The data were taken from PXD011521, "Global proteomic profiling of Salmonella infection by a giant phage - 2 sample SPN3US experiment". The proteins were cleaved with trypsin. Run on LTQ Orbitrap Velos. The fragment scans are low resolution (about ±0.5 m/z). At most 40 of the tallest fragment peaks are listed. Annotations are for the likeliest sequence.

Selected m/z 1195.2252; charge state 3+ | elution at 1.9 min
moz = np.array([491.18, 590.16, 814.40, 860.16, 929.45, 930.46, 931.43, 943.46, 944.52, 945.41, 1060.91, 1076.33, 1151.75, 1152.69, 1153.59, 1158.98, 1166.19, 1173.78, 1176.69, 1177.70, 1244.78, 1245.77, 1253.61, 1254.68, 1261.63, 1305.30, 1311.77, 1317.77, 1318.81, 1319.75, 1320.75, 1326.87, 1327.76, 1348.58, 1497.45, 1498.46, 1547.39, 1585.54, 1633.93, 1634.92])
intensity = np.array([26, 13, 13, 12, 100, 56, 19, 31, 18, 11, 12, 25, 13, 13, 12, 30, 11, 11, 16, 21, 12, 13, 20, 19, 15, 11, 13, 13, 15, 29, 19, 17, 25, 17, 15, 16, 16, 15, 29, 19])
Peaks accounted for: 929.45 y9, 930.46 y9 iso1, 1319.75 y26(2+), 491.18 y5, 1076.33 y10, 1327.76 b25(2+), 1348.58 y13, 1498.46 y30(2+), 1261.63 y12, 1318.81 b25-H2O(2+), 1497.45 b28(2+), 814.40 y8-H2O, 1152.69 b22-H2O(2+), 590.16 y6
Interpretation: C(+57.02)WQLGDANPILFIHDVGAGGLSNAM(+15.99)PELVSDGGR isolated at M+1
Estimated confidence: 0.10
Other possibilities: C(+57.02)WQLGDAN(+0.98)PILFIHDVGAGGLSNAM(+15.99)PELVSDGGR 0.10; C(+57.02)WQ(+0.98)LGDANPILFIHDVGAGGLSNAM(+15.99)PELVSDGGR 0.10; other 0.70